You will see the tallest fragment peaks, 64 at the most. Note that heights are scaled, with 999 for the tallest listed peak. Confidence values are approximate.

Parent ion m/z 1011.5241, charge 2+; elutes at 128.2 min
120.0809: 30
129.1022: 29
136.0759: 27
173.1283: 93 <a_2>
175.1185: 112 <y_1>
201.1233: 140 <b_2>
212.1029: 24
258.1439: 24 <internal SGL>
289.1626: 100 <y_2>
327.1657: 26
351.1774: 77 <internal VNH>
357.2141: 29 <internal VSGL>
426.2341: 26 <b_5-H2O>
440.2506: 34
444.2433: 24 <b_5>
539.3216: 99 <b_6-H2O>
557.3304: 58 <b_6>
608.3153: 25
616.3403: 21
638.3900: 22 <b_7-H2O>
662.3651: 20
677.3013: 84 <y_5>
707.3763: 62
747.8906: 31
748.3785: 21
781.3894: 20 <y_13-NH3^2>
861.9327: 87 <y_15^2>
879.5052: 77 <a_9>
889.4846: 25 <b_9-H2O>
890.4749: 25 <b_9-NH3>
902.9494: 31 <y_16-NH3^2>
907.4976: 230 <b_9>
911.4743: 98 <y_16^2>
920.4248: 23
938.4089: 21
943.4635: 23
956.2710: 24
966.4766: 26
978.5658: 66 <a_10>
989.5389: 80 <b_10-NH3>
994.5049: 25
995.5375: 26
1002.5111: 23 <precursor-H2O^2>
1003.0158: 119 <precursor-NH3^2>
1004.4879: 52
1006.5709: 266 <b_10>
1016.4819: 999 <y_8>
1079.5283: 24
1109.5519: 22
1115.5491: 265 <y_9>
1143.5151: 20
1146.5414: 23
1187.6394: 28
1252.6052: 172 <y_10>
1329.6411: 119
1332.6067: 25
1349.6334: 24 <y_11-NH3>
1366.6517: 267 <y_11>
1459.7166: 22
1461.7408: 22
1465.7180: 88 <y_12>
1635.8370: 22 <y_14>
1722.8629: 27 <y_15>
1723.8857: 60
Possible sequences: {"TVVSGLVNHVPLEQMQ[+0.9840]NR": "50%", "TVVSGLVNHVPLEQ[+0.9840]MQNR": "45%"}
Protein: Aminoacyl tRNA synthase complex-interacting multifunctional protein 1 (AIMP1, Q12904) | Residues: 188-205

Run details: This one is from Homo sapiens. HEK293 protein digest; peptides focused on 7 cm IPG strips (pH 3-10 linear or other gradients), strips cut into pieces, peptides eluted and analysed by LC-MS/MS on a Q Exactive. The sample: run type: fraction series; strain: HEK293; material: cells; dose: 250 µg peptide; fraction: 06. The digesting enzyme was trypsin. Precursor fragmentation: HCD.